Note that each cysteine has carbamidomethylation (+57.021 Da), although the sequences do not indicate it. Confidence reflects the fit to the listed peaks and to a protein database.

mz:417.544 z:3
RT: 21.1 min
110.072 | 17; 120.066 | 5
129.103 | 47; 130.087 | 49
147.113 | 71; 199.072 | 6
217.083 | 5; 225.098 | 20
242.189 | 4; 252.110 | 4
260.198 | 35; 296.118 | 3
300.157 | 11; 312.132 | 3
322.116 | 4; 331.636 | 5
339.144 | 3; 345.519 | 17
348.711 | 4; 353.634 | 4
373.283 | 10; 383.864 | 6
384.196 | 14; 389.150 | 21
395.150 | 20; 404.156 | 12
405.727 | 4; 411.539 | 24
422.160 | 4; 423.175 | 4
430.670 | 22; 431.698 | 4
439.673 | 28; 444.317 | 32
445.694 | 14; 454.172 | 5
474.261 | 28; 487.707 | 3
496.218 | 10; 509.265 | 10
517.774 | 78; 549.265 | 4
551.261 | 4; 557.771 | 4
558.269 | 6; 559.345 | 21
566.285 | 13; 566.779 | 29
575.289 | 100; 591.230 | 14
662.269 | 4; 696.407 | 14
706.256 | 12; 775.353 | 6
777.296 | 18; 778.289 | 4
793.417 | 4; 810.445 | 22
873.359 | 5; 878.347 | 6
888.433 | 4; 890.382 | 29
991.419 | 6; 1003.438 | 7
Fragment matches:
- y1+, 147.11
- y2+, 260.20
- y3+, 373.28
- y4+, 444.32
- y5+, 559.35
- y6+, 696.41
- y6++, 348.71
- y7+, 810.45
- y7++, 405.73
- y8++, 474.26
- y9++, 517.77
- y9+++, 345.52
- y10++, 575.29
- y10+++, 383.86
- b2+, 217.08
- b7++, 404.16
- b8+, 878.35
- b8++, 439.67
- b9+, 991.42
- b9++, 496.22
- y1-H2O+, 129.10
- y1-NH3+, 130.09
- y2-H2O+, 242.19
- y7-NH3+, 793.42
- y9-NH3++, 509.27
- y10-H2O++, 566.29
- y10-NH3++, 566.78
- b2-H2O+, 199.07
- b7-H2O++, 395.15
- b8-H2O++, 430.67
- b9-NH3++, 487.71
- p-H2O+++, 411.54
- internal SH, 225.10
- internal HN, 252.11
- internal DAL, 300.16
- internal SHN, 339.14
- internal N(deam)SHN, 454.17
- imm(H), 110.07
Candidates, best first: {"TN(deam)SHNHDALLK": 0.99}
Mods: deamidation on N2
Formula: C52H83N17O19
Calculated mass: 1249.6051 Da
Intensity explained: 79%
Observed mass: 1249.610 Da
Order not shown by the fragments: none

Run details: The sample was obtained from Homo sapiens. Ion dissociation was performed by HCD.